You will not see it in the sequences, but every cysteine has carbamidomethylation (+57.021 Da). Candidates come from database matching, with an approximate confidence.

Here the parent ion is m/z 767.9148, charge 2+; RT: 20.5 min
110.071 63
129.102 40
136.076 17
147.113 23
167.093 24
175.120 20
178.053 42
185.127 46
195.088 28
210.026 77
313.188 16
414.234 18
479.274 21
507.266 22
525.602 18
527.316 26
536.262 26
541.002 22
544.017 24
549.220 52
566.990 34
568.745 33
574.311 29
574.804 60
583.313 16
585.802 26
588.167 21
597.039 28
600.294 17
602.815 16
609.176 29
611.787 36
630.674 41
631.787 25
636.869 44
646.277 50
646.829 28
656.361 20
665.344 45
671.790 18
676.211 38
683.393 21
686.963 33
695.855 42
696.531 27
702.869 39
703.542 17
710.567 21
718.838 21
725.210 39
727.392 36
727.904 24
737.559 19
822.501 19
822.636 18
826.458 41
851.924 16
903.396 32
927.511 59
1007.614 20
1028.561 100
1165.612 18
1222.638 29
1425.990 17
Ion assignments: 414.234 [y3 +TQR[+10.0083]] | 527.316 [y4 +L] | 656.361 [y5 +E] | 727.392 [y6 +A] | 826.458 [y7 +V] | 927.511 [y8 +T] | 1028.561 [y9 +T] | 1165.612 [y10 +H] | 583.313 [y10++] | 185.127 [b2 +LA] | 313.188 [b3 +Q] | 507.266 [b5 +GH] | 1222.638 [b12] | 574.311 [y10-H2O++] | 574.804 [y10-NH3++] | 702.869 [y13-NH3++] | 602.815 [b12-H2O++] | 479.274 [a5] | 110.071 [imm(H)]
Assignment: LAQGHTTVAELTQR[+10.0083]
How sure: 99%
PTMs: a heavy SILAC label on R14
Error: +0.8 ppm
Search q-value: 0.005
Protein's organism: Mus musculus
Order not shown by the fragments: L1-A2, Q13-R14

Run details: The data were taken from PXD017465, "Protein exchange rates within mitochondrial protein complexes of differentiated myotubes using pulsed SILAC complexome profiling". Taxon: Mus musculus. The sample: strain: C2C12; material: differentiated myotubes, mitochondrial fraction; treatment: pulsed SILAC heavy arginine and lysine; time: 7 hours labelling. Peptides were generated by digestion with trypsin. The peptide ions were fragmented by HCD; the mass spectrometer was Q Exactive.